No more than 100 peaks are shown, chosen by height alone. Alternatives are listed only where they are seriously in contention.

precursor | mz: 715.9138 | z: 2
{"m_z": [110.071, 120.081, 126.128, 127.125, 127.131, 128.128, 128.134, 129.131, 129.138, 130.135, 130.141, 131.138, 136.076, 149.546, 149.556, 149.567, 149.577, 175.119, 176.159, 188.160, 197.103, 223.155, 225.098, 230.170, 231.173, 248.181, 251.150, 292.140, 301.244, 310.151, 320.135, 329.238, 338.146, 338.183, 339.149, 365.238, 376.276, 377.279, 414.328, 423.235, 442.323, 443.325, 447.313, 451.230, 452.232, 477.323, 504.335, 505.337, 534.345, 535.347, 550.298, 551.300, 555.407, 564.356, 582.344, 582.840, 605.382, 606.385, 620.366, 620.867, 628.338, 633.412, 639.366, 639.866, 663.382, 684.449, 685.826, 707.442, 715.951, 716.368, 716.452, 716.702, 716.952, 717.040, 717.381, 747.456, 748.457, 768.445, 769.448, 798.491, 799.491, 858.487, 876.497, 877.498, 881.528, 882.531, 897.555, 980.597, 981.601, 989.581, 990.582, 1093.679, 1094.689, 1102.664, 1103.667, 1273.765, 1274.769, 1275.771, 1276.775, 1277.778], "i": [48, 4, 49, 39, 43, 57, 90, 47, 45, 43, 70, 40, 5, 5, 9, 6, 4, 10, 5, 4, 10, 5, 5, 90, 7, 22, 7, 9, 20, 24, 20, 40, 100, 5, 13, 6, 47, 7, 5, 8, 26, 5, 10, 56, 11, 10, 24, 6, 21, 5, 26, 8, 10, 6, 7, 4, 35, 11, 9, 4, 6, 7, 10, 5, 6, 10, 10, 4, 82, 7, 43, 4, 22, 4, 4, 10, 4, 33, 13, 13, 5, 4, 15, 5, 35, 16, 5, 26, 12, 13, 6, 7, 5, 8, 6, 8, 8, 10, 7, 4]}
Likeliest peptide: [Acetyl]-ASHLVLYTGAK[TMT6plex] (prob. 99%)
PTMs: acetylation on the N-terminus and a TMT 6/10/11-plex tag on K11; Elemental formula: C63[13C]4H108N15[15N]O18; Monoisotopic mass: 1429.8132 Da; Backbone bonds with an ion: 8 of 10; Residues the ladder does not order: A1-H3
Matched peaks:
m/z 110.07: immonium H
m/z 126.13: tag reporter
m/z 127.13: tag reporter
m/z 127.13: tag reporter
m/z 128.13: tag reporter
m/z 128.13: tag reporter
m/z 129.13: tag reporter
m/z 129.14: tag reporter
m/z 130.14: tag reporter
m/z 130.14: tag reporter
m/z 131.14: tag reporter
m/z 136.08: immonium Y
m/z 197.10: internal SH-CO
m/z 223.16: internal HL-CO
m/z 225.10: internal SH
m/z 230.17: cleaved tag
m/z 231.17: cleaved tag M+1
m/z 251.15: internal HL
m/z 310.15: a3
m/z 320.14: b3-H2O
m/z 338.15: b3
m/z 338.18: internal SHL
m/z 339.15: b3 M+1
m/z 376.28: y1
m/z 377.28: y1 M+1
m/z 423.24: a4
m/z 447.31: y2
m/z 451.23: b4
m/z 452.23: b4 M+1
m/z 504.34: y3
m/z 505.34: y3 M+1
m/z 550.30: b5
m/z 551.30: b5 M+1
m/z 605.38: y4
m/z 606.39: y4 M+1
m/z 663.38: b6
m/z 768.45: y5
m/z 769.45: y5 M+1
m/z 881.53: y6
m/z 882.53: y6 M+1
m/z 980.60: y7
m/z 981.60: y7 M+1
m/z 1093.68: y8
m/z 1094.69: y8 M+1
Probable second peptide in the scan: [TMT6plex]-VIIENVGTK[TMT6plex], 2+, precursor 715.95. Ions: b2 442.32, y2 477.32, y3 534.35, b3 555.41, y4 633.41, b4 684.45, y5 747.46, b5 798.49, y6 876.50, b6 897.56, y7 989.58, y8 1102.66

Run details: The analysed material came from Sus scrofa domesticus. The protease here was trypsin. The spectra come from Orbitrap Fusion, and fragmentation was by HCD.